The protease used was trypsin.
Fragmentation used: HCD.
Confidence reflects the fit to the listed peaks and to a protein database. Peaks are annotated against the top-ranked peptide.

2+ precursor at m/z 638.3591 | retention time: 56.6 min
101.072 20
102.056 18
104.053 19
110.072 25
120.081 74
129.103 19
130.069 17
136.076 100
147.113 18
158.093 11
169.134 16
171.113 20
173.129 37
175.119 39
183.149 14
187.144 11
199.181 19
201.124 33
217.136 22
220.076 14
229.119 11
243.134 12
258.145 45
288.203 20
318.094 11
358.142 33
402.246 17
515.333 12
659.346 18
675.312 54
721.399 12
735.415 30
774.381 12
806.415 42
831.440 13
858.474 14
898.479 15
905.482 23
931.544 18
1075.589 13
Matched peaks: 175.119 is y1, 288.203 is y2, 659.346 is y6, 806.415 is y7, 905.482 is y8, 1075.589 is y10, 201.124 is b2, 258.145 is b3, 158.093 is y1-NH3, 173.129 is a2, 102.056 is immonium E, 120.081 is immonium F
First choice: SLGLVFGANELR (near certain)
Modifications: none; Elemental formula: C57H94N16O17; Theoretical neutral mass: 1274.6983 Da; Mass error: +4.2 ppm; Precursor neutral mass: 1274.704 Da; Order taken from the database: S1-L2, G7-E10